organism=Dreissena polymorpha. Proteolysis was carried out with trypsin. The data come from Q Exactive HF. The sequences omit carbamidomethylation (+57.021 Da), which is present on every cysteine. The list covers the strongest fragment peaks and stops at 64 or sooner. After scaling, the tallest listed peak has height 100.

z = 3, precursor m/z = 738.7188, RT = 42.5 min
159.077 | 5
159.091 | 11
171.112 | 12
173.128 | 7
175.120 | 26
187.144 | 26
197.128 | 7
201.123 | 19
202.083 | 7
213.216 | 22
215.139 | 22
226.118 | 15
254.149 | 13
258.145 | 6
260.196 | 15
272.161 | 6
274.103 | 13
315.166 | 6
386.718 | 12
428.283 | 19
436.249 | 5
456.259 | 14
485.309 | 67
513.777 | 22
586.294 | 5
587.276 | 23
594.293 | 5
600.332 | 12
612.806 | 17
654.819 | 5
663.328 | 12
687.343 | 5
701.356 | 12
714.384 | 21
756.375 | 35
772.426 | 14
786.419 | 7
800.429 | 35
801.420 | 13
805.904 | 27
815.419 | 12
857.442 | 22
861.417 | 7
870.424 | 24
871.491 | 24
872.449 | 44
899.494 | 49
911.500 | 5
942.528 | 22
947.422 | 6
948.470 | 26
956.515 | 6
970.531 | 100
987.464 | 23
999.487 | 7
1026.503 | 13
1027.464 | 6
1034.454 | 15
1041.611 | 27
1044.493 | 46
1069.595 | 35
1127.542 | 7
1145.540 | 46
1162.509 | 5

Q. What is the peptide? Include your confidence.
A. LTSNREVVAVTGDGTNDGPALK [secure, 99%]

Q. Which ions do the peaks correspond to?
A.
* 159.08 = int. TG
* 171.11 = int. VA
* 173.13 = int. VT-CO
* 187.14 = a2
* 197.13 = b2-H2O
* 201.12 = int. VT
* 202.08 = int. SN
* 215.14 = b2
* 226.12 = int. GPA
* 254.15 = int. AVT-H2O
* 258.15 = int. VTG
* 260.20 = y2
* 272.16 = int. AVT
* 274.10 = int. TGD
* 428.28 = y4
* 485.31 = y5
* 600.33 = y6
* 663.33 = b13-NH3++
* 701.36 = b6
* 714.38 = y7
* 772.43 = a7
* 800.43 = b7
* 815.42 = y8
* 872.45 = y9
* 899.49 = b8
* 942.53 = a9
* 948.47 = y19-NH3++
* 970.53 = b9
* 987.46 = y10
* 1027.46 = y11-NH3
* 1044.49 = y11
* 1069.60 = b10
* 1127.54 = y12-H2O
* 1145.54 = y12

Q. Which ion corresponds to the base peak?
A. m/z 970.531: b9, the first 9 residues (LTSNREVVA), charge 1+.

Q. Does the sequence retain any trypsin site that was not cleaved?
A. Missed cleavage count: 1; located after R5.